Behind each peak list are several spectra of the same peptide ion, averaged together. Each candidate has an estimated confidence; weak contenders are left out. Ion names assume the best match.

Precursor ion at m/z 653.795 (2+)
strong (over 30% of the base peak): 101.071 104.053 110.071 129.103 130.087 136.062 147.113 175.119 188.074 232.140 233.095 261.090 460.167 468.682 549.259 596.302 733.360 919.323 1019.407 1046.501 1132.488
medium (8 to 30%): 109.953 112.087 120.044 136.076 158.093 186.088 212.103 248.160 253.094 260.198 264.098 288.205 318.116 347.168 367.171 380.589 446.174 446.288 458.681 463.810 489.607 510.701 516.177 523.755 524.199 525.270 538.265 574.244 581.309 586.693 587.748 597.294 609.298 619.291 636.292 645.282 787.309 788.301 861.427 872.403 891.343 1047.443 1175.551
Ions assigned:
147.113 y1 +K
260.198 y2 +L
596.302 y5 +GE(na)Q
733.360 y6 +H
367.171 y6++
861.427 y7 +Q
1046.501 y9 +GQ
523.755 y9++
1175.551 y10 +E
261.090 b2 +ME
318.116 b3 +G
446.174 b4 +Q
574.244 b5 +Q
919.323 b8 +HGE(na)
460.167 b8++
524.199 b9++ +Q
129.103 y1-H2O
130.087 y1-NH3
233.095 a2
891.343 a8
645.282 prec-NH3++
158.093 internal GQ-CO
186.088 internal GQ
101.071 imm(Q)
104.053 imm(M)
110.071 imm(H)
Candidate sequences:
#1 MEGQQHGEQLK and a sodium ion in place of a proton (+21.982 Da), position not fixed by the fragments, 99%
Protein: Aromatic amino acid transport protein AroP (aroP, P15993) | Position in protein: 2-12

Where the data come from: Taxon: Escherichia coli. These are HCD spectra.